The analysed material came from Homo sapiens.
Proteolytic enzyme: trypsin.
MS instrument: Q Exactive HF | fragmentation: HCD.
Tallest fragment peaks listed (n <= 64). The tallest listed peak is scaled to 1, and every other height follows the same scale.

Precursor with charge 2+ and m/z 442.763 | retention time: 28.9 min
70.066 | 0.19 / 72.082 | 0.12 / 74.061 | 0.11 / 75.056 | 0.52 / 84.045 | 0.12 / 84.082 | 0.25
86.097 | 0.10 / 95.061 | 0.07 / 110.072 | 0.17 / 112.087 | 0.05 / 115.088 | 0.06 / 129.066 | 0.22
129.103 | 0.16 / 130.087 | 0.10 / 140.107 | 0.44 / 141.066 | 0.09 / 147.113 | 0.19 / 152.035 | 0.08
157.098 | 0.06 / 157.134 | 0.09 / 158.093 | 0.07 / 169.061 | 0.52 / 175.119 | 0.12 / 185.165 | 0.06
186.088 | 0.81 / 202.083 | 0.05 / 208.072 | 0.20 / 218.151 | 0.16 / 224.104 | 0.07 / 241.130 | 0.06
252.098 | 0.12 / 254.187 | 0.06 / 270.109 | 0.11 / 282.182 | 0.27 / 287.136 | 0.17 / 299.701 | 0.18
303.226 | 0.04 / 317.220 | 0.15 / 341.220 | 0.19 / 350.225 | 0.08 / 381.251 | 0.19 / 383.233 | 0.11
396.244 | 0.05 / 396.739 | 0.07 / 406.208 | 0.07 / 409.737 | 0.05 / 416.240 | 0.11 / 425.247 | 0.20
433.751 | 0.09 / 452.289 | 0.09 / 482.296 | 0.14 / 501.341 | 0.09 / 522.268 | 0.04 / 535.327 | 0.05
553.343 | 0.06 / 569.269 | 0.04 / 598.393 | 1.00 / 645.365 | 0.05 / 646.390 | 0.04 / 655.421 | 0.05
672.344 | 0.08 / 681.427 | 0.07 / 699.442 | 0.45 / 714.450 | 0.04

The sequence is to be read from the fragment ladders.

The 2+ precursor ion, m/z 442.763, has neutral mass 883.511 Da.

y series, C-terminal residue first, counted from water plus a proton (19.018):
y1 147.113: +128.095 = K
y2 218.151: +71.038 = A
y3 317.220: +99.069 = V
y? 501.341: +184.121 = perhaps A + L/I (order unknown)
y? 598.393: +97.052 = P
y? 699.442: +101.049 = T
Remaining mass between the last y ion and MH+: 185.08 = perhaps A + N, or G + Q (order unknown)

From a start of one proton (1.007), the b ions read from the N-terminal end:
b2 186.088: +185.081 = perhaps A + N, or G + Q (order unknown)
b3 287.136: +101.048 = T

Reading, N- to C-terminus: [185.081]TP[184.121]VAK (unresolved stretches are given as masses).

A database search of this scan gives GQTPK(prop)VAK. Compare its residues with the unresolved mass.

Gap 185.081 -> GQ (185.080)
Gap 184.121 -> K(prop) (184.121)
Calculated mass 883.513 Da; observed 883.511 Da.

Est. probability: 90%
Assigned peaks: 598.39: y5 | 186.09: b2 | 169.06: b2-NH3 | 699.44: y6 | 282.18: int(PK(prop)) | 84.08: imm K-NH3 | 341.22: y6-H2O^2+ | 147.11: y1 | 70.07: imm P | 381.25: int(PK(prop)V) | 299.70: y5^2+ | 287.14: b3 | 218.15: y2 | 129.10: y1-H2O | 317.22: y3 | 482.30: int(TPK(prop)V) | 84.05: imm Q-NH3 | 72.08: imm V | 270.11: b3-NH3 | 383.23: int(TPK(prop)) | 74.06: imm T | 130.09: y1-NH3 | 501.34: y4 | 452.29: int(PK(prop)VA) | 350.23: y6^2+ | 158.09: a2 | 681.43: y6-H2O | 254.19: int(PK(prop)-CO)